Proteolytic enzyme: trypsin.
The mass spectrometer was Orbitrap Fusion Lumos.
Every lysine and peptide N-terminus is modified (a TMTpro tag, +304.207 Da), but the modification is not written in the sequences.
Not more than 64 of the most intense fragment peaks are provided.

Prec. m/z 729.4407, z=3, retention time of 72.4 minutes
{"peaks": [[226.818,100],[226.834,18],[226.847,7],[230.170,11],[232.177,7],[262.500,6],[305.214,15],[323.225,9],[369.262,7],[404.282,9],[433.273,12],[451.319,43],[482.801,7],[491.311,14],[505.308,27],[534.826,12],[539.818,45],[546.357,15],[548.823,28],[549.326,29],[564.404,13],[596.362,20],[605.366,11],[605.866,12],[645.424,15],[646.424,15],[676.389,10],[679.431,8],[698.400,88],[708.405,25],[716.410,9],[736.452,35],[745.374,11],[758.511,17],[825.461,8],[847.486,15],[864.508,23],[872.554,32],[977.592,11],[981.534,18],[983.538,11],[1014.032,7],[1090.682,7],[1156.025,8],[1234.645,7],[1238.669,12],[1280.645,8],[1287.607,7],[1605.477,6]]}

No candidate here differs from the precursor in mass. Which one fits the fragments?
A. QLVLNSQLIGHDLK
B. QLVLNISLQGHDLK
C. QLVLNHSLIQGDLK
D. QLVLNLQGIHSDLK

C, that is, QLVLNHSLIQGDLK. Ion matches (b and y): 8 for A, 8 for B, 15 for C and 8 for D.

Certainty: 99%
Assigned peaks: {"intact tag": 305.214, "b1": 433.273, "y1": 451.319, "b6^2+": 505.308, "b7-18^2+": 539.818, "b2": 546.357, "b7^2+": 548.823, "b7^2+ 13C": 549.326, "y2": 564.404, "b8-18^2+": 596.362, "b8^2+": 605.366, "b8^2+ 13C": 605.866, "b3": 645.424, "y3": 679.431, "y4": 736.452, "b4": 758.511, "y5-17": 847.486, "y5": 864.508, "b5": 872.554, "y6": 977.592, "y7": 1090.682}